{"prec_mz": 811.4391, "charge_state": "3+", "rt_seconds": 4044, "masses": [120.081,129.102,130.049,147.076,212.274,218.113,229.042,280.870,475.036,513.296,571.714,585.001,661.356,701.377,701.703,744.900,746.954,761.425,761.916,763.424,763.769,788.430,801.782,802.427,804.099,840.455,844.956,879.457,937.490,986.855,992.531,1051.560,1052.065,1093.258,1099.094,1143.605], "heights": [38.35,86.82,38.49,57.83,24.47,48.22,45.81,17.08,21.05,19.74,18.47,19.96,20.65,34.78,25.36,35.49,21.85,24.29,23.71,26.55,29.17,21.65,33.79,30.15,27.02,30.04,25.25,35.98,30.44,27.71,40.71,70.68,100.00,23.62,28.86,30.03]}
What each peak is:
y1-NH3 130.049
y1 147.076
y2 218.113
b10²⁺ 513.296
b18²⁺ 937.490
b20²⁺ 1051.560
b20²⁺ M+1 1052.065
b21-H2O²⁺ 1099.094
b22²⁺ 1143.605
Top candidate: KAPRM[+15.9949]VLAAAGGVEHQQLLDLAQ
Estimated probability: 60%
Next best: -
Precursor neutral mass: 2431.295 Da

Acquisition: The sample was prepared from Homo sapiens. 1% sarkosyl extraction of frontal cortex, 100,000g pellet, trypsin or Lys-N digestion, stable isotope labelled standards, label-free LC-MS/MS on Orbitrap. Experimental condition: material: frontal cortex; clinical group: Alzheimer's disease. Protease: Lys-N. Tandem mass spectra were obtained on Orbitrap Eclipse by means of HCD fragmentation.